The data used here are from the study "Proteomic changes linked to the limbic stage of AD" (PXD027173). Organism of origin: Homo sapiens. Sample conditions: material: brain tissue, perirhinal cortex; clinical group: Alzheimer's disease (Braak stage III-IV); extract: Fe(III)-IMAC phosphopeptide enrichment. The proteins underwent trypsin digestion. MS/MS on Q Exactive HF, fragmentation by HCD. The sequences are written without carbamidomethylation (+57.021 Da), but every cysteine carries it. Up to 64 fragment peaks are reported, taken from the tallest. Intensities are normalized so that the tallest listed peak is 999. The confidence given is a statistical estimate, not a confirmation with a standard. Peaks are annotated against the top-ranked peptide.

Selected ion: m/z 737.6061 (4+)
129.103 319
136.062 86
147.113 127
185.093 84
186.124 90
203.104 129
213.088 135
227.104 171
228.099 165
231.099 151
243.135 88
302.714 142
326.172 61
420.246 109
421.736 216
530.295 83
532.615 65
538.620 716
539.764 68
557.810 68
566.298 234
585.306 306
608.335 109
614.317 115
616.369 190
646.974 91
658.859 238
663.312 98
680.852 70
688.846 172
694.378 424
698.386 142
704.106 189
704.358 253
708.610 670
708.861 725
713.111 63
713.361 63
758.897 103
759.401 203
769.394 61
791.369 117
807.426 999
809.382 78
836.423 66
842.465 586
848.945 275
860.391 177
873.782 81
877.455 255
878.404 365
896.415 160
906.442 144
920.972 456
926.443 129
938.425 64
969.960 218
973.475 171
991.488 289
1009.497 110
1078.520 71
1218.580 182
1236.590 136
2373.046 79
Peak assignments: y1 (147.113), y4 (420.246), y6 (616.369), y8 (842.465), y8++ (421.736), y11++ (557.810), y12++ (608.335), y13++ (658.859), y14++ (694.378), y15++ (758.897), y16++ (807.426), y16+++ (538.620), y18++ (926.443), y19++ (969.960), y19+++ (646.974), y27+++ (906.442), b2 (231.099), b8 (809.382), b9 (896.415), b10 (1009.497), y1-H2O (129.103), y17-H3PO4++ (848.945), y18-H3PO4++ (877.455), y19-H3PO4++ (920.972), b2-H2O (213.088), b3-H2O (326.172), b6-H2O (663.312), b8-H2O (791.369), b9-H2O (878.404), b10-H2O (991.488), b11-H2O (1078.520), b11-H2O++ (539.764), b13-H3PO4 (1236.590), a2 (203.104), precursor-H3PO4++++ (713.111), int. GK (186.124), int. PE (227.104), int. LE (243.135), precursor-H3PO4++++ isotope (713.361)
Possible identities:
1. ETLEAHGASISGT[Phospho]PEATTSGKPEPVSSVK, very strong
Modified residues: phosphorylation on T13
Calculated mass: 2946.3859 Da
Precursor mass error: +3.2 ppm
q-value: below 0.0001
Protein match: G protein-regulated inducer of neurite outgrowth 1 (GPRIN1, Q7Z2K8)
Residues: 108-136
Organism: Homo sapiens